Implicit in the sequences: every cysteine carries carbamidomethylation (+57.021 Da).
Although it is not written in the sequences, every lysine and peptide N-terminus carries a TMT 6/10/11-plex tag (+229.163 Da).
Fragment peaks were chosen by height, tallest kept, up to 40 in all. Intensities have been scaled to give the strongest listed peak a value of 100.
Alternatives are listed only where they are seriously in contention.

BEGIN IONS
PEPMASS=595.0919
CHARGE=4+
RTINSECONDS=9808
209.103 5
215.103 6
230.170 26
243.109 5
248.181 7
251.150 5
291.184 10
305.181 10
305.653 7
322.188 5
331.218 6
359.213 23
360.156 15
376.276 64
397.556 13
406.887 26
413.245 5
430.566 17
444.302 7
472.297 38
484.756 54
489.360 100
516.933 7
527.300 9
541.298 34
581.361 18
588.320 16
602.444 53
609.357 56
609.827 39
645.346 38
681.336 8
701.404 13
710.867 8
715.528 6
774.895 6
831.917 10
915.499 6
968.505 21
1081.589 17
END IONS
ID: ELHPFDLHAMQNIILK [almost certain, 99%]
Modified residues: only the fixed ones; Formula: C104[13C]8H179N25[15N]2O27S; Theoretical neutral mass: 2376.3394 Da; Matched intensity: 89%; Backbone bonds with an ion: 13 of 15; Observed mass: 2376.338 Da
Assignments:
ion	m/z
y1	376.276
y2	489.360
y3	602.444
y4	715.528
b1	359.213
b2	472.297
b3	609.357
b3++	305.181
b6	968.505
b6++	484.756
b7	1081.589
b7++	541.298
b8++	609.827
b8+++	406.887
b9++	645.346
b9+++	430.566
b10++	710.867
b11++	774.895
b11+++	516.933
b12++	831.917
a1	331.218
a2	444.302
a3	581.361
internal HA	209.103
internal QN	243.109
internal LH	251.150
internal LHA	322.188
internal PFD	360.156
internal PFDLHA	681.336
tag ion	230.170

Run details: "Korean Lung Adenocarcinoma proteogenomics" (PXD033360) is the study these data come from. This sample is of Homo sapiens origin. The sample: material: lung tissue; clinical group: never-smoker lung adenocarcinoma without EGFR or ALK alteration; extract: tryptic peptides, high-pH reversed-phase fraction, global proteome; fraction: 14. Digestion of the proteins employed trypsin. Precursors were fragmented using HCD; instrument: Q Exactive.